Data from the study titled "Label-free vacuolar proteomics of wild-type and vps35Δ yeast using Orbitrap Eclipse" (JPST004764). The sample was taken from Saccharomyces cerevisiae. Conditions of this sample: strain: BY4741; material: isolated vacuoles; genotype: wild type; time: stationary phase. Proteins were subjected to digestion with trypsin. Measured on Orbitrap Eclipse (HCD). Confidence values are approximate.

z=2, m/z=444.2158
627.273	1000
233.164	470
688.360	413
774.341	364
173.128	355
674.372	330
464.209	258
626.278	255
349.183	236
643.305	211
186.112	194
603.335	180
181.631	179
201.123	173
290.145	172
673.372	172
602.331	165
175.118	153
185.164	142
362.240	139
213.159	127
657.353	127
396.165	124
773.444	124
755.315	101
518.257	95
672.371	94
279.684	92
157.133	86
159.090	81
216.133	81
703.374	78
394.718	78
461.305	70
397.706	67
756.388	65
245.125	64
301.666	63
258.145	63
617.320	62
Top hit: LFYDSSR (prob. 99%)
Mods: none
Precursor error: -1.6 ppm
Matched intensity: 38%
Protein: 1-phosphatidylinositol 3-phosphate 5-kinase FAB1 (FAB1, P34756)
Location: 1498-1504
Stretches of unproven order: none
Fragment matches:
* 627.273 = y5+
* 233.164 = a2+
* 774.341 = y6+
* 464.209 = y4+
* 626.278 = b5+
* 349.183 = y3+
* 175.118 = y1+
* 245.125 = y2-NH3+